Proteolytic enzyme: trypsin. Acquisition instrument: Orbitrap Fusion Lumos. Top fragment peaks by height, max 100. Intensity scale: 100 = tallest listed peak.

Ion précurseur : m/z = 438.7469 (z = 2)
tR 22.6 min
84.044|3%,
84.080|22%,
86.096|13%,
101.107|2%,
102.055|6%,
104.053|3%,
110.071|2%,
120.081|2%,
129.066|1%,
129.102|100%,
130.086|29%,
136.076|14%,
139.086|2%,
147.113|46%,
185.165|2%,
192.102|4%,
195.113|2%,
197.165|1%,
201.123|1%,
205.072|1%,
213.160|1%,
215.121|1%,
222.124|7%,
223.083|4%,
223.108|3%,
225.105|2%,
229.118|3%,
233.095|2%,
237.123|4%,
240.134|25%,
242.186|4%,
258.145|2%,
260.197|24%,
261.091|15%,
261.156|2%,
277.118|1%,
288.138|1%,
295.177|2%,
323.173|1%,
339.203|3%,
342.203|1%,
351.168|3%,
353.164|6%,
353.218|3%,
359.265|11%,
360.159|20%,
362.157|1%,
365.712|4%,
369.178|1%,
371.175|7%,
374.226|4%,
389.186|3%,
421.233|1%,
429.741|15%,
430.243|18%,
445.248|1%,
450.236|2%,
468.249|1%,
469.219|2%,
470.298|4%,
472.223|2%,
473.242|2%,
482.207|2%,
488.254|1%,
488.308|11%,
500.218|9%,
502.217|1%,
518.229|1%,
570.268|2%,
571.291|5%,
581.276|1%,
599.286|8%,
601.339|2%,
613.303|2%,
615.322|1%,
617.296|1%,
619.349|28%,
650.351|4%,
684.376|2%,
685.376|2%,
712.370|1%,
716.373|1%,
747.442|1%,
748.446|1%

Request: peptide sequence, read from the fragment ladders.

Precursor at m/z 438.7469 and 2+, hence neutral mass 875.479 Da.

y series (read from the C-terminus; start 19.018, water plus a proton):
y1 147.113: +128.095 = K
y2 260.197: +113.084 = L/I
y3 359.265: +99.068 = V
y4 488.308: +129.043 = E
y5 619.349: +131.041 = M
y6 747.442: +128.093 = K
From the last y ion to the intact peptide (MH+): 129.04 = E

b series, N-terminal residue first, counted from a proton (1.007):
b2 258.145: +257.138 = a gap (could be E + K, or R + T, in either order)
b3 389.186: +131.041 = M
b4 518.229: +129.043 = E
b5 617.296: +99.067 = V
What is left from the last b ion to MH+ less water: 241.18 = a gap (could be K + L/I, in either order)

Match: EKMEVLK, calculated mass 875.479 Da. The ladders do not distinguish L from I.

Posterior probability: 0.99
Annotated peaks: 147.113 y1; 260.197 y2; 359.265 y3; 488.308 y4; 619.349 y5; 747.442 y6; 374.226 y6++; 258.145 b2; 389.186 b3; 518.229 b4; 617.296 b5; 129.102 y1-H2O; 130.086 y1-NH3; 242.186 y2-H2O; 470.298 y4-H2O; 601.339 y5-H2O; 365.712 y6-NH3++; 240.134 b2-H2O; 371.175 b3-H2O; 500.218 b4-H2O; 599.286 b5-H2O; 712.370 b6-H2O; 102.055 a1; 429.741 precursor-H2O++; 185.165 VL-CO internal; 201.123 EV-CO internal; 213.160 VL internal; 229.118 EV internal; 233.095 ME-CO internal; 261.091 ME internal; 342.203 EVL internal; 360.159 MEV internal; 473.242 MEVL internal; 488.254 KMEV internal; 84.044 imm(E-H2O); 84.080 imm(K-NH3); 86.096 imm(L/I); 101.107 imm(K); 104.053 imm(M)